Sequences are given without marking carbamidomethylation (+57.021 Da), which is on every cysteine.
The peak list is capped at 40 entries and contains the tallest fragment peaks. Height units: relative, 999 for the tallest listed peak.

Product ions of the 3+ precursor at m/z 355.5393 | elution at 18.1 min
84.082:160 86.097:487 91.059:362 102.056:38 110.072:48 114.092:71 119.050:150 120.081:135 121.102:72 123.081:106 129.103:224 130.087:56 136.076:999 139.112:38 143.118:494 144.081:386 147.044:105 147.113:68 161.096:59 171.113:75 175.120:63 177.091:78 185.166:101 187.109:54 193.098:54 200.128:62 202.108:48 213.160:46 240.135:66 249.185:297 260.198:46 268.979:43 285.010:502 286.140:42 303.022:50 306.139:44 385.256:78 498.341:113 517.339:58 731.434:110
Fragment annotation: 84.082 (imm. K-NH3), 86.097 (imm. L/I), 102.056 (imm. E), 129.103 (y1-H2O), 130.087 (y1-NH3), 136.076 (imm. Y), 147.113 (y1), 193.098 (a2), 260.198 (y2), 286.140 (GID internal), 517.339 (y4), 731.434 (y6)
Sequences that fit:
#1 YGIDVEKLK (0.99)
Mods: none
Chemical formula: C49H81N11O15
Monoisotopic mass: 1063.5914 Da
Error: +4.4 ppm
Explained intensity: 38%
Bond coverage: 4 of 8
Taxon: Nitrospira moscoviensis
Measured neutral mass: 1063.596 Da

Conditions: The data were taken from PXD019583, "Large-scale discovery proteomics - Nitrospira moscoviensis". The sample under study is from Nitrospira moscoviensis. Sample details: strain: M-1; genome: NZ_CP011801.1; material: cells; medium: NOB mineral salts medium with nitrite; setting: membrane bioreactor, steady state; extract: membrane protein fraction (DDM solubilised). The peptides result from digestion with trypsin. Measured on Q Exactive.